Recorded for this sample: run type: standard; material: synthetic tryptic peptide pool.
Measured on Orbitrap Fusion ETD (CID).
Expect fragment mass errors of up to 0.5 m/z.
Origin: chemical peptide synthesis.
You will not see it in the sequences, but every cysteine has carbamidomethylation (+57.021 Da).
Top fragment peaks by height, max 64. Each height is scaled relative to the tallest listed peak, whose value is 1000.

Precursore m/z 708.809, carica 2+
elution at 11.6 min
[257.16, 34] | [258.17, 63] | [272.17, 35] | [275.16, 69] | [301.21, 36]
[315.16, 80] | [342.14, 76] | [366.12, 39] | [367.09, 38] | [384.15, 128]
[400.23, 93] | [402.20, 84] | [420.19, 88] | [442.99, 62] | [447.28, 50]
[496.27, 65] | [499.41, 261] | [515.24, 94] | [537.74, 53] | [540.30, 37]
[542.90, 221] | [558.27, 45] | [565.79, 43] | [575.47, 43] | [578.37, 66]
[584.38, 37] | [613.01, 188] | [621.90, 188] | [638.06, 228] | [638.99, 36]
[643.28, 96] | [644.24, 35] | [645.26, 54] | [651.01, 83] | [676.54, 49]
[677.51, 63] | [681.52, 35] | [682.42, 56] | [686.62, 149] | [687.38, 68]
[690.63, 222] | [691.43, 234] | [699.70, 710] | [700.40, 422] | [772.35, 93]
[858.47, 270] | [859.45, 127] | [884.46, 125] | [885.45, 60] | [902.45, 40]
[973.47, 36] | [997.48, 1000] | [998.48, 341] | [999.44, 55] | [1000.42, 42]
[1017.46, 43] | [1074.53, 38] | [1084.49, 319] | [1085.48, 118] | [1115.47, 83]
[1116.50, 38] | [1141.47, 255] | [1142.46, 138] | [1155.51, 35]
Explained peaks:
m/z 272.17: y2
m/z 315.16: b4-H2O
m/z 400.23: y3
m/z 402.20: b5-H2O
m/z 420.19: b5
m/z 499.41: y8++
m/z 515.24: y4
m/z 542.90: y9++
m/z 578.37: y10++
m/z 613.01: y11-H2O++
m/z 621.90: y11++
m/z 643.28: y5
m/z 644.24: y5 isotope
m/z 645.26: b7
m/z 699.70: prec-H2O++
m/z 772.35: y6
m/z 884.46: b9-H2O
m/z 902.45: b9
m/z 997.48: y8
m/z 998.48: y8 isotope
m/z 1017.46: b10
m/z 1084.49: y9
m/z 1085.48: y9 isotope
m/z 1155.51: y10
Rank 1: SSSASPQEQDQD[Dehydrated]R
How sure: 0.85
Not ruled out: other [0.15]
Monoisotopic mass: 1415.5913 Da
Share of listed intensity explained: 54%
Bonds covered: 9 of 12
Measured neutral mass: 1415.603 Da
Order not fixed by the main ion series: P6-Q7, D12-R13